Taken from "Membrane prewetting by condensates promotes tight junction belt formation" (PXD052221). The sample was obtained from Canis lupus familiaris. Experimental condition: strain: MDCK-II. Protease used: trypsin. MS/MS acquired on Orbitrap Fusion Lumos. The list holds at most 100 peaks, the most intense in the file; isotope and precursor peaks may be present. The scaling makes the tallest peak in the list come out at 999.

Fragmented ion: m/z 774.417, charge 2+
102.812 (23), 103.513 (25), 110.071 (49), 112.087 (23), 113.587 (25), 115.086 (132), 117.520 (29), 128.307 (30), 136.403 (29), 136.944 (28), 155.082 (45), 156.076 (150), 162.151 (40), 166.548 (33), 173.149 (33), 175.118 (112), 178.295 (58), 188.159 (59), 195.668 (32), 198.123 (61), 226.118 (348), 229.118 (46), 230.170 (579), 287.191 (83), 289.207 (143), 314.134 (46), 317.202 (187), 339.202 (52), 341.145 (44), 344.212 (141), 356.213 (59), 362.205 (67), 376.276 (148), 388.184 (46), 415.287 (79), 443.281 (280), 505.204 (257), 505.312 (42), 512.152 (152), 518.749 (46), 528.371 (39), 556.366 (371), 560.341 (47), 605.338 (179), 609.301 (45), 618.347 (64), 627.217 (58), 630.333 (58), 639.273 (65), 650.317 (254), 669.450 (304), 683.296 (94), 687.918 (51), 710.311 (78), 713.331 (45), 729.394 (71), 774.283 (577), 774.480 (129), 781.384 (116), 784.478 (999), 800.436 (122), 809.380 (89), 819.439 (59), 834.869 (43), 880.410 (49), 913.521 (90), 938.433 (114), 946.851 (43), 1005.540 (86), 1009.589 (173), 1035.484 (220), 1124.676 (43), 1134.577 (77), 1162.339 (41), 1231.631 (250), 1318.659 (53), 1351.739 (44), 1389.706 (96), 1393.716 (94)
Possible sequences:
  (+229.16)-SPESVALIW(+31.99)ER - good, 85%
Modified residues: a TMT 6/10/11-plex tag on the N-terminus and dioxidation on W9; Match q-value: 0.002; Observed mass: 1546.819 Da; Residues the ladder does not order: I8-E10
Ions assigned:
  230.170 whole tag
  505.204 y3-NH3
  1231.631 y10
  317.202 b1
  289.207 a1
  800.436 b6
  175.118 y1
  913.521 b7
  1005.540 y8
  1134.577 y9
  729.394 b5
  819.439 y6
  630.333 b4
  112.087 imm(R-NH3)